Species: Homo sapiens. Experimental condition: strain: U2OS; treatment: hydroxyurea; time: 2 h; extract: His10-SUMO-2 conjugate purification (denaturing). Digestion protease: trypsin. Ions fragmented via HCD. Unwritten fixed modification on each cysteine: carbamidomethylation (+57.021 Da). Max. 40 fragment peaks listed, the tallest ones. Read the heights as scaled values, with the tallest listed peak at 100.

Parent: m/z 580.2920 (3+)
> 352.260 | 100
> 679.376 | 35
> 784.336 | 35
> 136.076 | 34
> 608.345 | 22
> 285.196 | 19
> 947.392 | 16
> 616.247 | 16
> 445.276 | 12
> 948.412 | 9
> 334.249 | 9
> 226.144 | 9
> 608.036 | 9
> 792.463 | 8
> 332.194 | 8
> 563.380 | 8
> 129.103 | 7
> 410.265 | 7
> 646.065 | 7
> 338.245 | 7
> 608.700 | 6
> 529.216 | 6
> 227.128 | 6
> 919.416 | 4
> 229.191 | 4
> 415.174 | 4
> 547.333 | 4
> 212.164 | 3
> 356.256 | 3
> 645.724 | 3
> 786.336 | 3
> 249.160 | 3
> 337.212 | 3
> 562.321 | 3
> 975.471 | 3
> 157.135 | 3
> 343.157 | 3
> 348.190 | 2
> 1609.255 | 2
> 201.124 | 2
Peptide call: [Carbamyl]-AYHNSPAYLAYINAK
Posterior probability: 99%
Mods: carbamylation on the N-terminus
Elemental formula: C80H115N21O23
Monoisotopic mass: 1737.8475 Da
Error: +3.8 ppm
Protein: SWI/SNF-related matrix-associated actin-dependent regulator of chromatin subfamily E member 1 (SMARCE1, Q969G3)
Location: 132-146
Neutral mass: 1737.854 Da
What each peak is: 332.19 [y3]; 445.28 [y4]; 608.35 [y5]; 679.38 [y6]; 792.46 [y7]; 415.17 [b3]; 529.22 [b4]; 616.25 [b5]; 784.34 [b7]; 947.39 [b8]; 129.10 [y1-H2O]; 201.12 [y2-NH3]; 348.19 [int. AYL]; 136.08 [Y immonium]